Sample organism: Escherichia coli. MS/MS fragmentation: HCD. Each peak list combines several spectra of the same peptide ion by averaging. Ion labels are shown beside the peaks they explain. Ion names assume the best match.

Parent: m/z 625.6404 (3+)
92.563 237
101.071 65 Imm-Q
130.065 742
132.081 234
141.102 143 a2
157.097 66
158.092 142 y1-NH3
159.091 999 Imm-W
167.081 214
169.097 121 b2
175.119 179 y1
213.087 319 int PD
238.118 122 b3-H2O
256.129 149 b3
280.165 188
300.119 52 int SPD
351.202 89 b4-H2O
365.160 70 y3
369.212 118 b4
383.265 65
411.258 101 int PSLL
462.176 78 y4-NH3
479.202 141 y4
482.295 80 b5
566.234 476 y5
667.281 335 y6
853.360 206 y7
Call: APSLLQLSPDWTSNSCR - 99%
Modified residues: none
Explained intensity: 70%
Cleavages seen: 10 of 16
Protein match: Colicin I receptor (cirA, P17315)
Taxon: Escherichia coli